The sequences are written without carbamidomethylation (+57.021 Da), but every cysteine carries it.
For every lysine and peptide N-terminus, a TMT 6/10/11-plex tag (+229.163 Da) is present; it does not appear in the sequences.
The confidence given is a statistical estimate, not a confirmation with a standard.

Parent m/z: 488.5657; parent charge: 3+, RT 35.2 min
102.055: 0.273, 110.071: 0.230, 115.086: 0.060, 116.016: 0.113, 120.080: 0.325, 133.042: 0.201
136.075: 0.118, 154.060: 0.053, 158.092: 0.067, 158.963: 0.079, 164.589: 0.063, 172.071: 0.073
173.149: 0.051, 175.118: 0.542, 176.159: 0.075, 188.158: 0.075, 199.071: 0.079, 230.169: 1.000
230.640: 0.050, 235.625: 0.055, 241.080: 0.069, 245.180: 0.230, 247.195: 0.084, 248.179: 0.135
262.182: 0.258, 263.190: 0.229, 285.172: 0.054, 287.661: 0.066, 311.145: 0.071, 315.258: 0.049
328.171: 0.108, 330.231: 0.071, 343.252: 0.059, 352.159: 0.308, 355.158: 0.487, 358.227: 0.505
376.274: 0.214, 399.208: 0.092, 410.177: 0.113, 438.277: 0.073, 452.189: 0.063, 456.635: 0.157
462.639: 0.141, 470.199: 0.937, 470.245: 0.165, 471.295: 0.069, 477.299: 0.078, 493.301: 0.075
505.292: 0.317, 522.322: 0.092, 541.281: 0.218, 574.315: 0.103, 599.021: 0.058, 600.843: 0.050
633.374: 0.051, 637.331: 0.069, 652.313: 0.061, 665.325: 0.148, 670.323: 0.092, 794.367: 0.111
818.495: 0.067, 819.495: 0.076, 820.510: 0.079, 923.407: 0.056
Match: QFCEEAAAH(+15.99)R
Conf.: high, 90%
Modified residues: oxidation on H9
Monoisotopic mass: 1462.6826 Da
Bond coverage: 9 of 9
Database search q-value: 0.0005
Order not shown by the fragments: none
Peak annotations: 175.12 = y1; 328.17 = y2; 164.59 = y2++; 399.21 = y3; 470.25 = y4; 235.63 = y4++; 541.28 = y5; 670.32 = y6; 358.23 = b1; 505.29 = b2; 665.33 = b3; 794.37 = b4; 923.41 = b5; 158.09 = y1-NH3; 311.15 = y2-NH3; 652.31 = y6-H2O; 330.23 = a1; 477.30 = a2; 637.33 = a3; 102.06 = Imm-E; 110.07 = Imm-H; 120.08 = Imm-F; 133.04 = Imm-C(cam); 230.17 = cleaved tag

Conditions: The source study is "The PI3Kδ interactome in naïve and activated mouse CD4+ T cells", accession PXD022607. organism=Mus musculus. Conditions of this sample: material: CD4+ T cell blasts; extract: streptavidin affinity purification; mixed: p110δ-AviTag vs control pull-down, unstimulated vs TCR-stimulated. Digest: trypsin. Measured on Q Exactive Plus (HCD).